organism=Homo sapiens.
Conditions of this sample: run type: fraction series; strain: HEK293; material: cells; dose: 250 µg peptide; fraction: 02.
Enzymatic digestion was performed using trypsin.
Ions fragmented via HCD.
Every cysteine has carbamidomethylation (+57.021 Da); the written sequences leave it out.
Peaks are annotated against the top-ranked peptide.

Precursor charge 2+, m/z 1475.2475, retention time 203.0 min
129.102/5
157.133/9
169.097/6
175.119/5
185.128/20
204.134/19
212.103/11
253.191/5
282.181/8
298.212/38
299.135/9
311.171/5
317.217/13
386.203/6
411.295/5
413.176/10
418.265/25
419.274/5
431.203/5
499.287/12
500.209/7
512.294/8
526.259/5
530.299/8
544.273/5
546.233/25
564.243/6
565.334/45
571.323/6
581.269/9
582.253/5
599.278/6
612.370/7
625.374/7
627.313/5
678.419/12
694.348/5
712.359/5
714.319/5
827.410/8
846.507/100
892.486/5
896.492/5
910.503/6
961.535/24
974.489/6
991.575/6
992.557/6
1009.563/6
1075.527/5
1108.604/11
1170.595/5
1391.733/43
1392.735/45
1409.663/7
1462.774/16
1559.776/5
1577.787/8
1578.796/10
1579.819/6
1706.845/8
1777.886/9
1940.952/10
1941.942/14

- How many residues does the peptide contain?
  It has 28 residues.

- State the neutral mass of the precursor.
  Result 2948.480 Da; calc: (m/z − 1.00728) × 2.

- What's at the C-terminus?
  The residue is lysine (K).

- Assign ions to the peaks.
  204.134: y2 +GK
317.217: y3 +I
418.265: y4 +T
565.334: y5 +F
678.419: y6 +I
846.507: y8 +PA
961.535: y9 +D
1108.604: y10 +F
1391.733: y12 +PW
1462.774: y13 +A
1577.787: y14 +D
1706.845: y15 +E
1777.886: y16 +A
1940.952: y17 +Y
185.128: b2 +AI
298.212: b3 +I
411.295: b4 +I
612.370: b7 +SGG
910.503: b10 +PNS
1009.563: b11 +V
129.102: y1-18
1559.776: y14-18
892.486: b10-18
157.133: a2
169.097: AP internal
212.103: PN internal
282.181: PAI internal
299.135: PNS internal
530.299: PAIFT internal
546.233: PWFD internal
714.319: PWFDPA internal
1392.735: y12 13C
1578.796: y14 13C
1941.942: y17 13C

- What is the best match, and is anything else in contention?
  AIIISGGPNSVYAEDAPWFDPAIFTIGK
Conf.: almost certain, 99%
Close rivals: -